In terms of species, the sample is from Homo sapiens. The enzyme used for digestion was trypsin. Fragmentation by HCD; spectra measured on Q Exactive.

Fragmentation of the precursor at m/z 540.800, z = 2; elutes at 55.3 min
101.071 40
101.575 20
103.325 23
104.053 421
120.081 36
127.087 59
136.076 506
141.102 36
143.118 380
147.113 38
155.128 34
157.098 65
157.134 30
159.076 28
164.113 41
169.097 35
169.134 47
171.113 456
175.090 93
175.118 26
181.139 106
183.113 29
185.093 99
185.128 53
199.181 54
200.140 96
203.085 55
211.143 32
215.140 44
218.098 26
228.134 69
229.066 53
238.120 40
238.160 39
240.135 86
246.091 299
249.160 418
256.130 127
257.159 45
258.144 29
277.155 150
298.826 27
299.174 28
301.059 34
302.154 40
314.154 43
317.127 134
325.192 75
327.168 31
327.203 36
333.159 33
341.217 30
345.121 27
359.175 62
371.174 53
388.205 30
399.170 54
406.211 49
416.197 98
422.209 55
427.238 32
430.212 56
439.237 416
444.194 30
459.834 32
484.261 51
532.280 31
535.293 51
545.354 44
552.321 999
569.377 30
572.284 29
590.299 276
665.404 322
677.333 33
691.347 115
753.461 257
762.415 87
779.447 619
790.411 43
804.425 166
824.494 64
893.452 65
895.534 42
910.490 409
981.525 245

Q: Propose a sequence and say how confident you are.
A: VAMNILNSGR[+6.0201] (0.99)

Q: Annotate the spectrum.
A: 552.32 y5, 779.45 y7, 171.11 b2, 104.05 immonium M, 439.24 y4, 910.49 y8, 143.12 a2, 665.40 y6, 246.09 internal-MN, 981.53 y9, 317.13 internal-AMN, 181.14 y1, 416.20 b4, 200.14 internal-NI-CO, 175.09 internal-AM-CO, 762.42 y7-NH3, 325.19 y3, 228.13 internal-NI, 359.18 internal-MNI, 430.21 internal-AMNI, 422.21 y4-NH3, 203.09 internal-AM, 399.17 b4-NH3, 535.29 y5-NH3, 164.11 y1-NH3, 302.15 b3, 238.16 y2, 341.22 internal-NIL, 388.21 a4, 218.10 internal-MN-CO